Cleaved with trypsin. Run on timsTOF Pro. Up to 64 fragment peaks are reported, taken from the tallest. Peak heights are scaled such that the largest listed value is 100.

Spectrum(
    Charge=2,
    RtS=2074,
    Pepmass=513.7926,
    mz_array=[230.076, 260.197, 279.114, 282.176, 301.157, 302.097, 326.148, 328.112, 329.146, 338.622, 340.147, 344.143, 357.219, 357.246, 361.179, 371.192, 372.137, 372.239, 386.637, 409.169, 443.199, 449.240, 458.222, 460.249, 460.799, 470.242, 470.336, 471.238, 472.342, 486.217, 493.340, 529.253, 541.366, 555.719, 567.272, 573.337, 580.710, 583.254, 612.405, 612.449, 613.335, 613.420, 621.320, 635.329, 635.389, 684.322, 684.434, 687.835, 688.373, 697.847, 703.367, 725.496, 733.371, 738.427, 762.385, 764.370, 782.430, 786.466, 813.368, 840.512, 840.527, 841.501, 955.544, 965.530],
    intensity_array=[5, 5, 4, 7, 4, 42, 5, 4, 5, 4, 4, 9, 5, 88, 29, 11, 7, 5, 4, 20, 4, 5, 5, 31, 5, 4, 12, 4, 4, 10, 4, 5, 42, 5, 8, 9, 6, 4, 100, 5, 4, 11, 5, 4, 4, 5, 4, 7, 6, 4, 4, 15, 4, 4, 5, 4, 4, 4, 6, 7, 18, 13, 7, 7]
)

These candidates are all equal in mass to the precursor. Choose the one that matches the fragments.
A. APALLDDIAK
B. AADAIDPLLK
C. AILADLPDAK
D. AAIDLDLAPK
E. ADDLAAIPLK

Answer: E

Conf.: 99%
Marked peaks:
mz,ion
260.20,y2
357.25,y3
470.34,y4
541.37,y5
612.41,y6
725.50,y7
840.51,y8
955.54,y9
302.10,b3
486.22,b5
458.22,a5
344.14,int DDL
371.19,int DLAA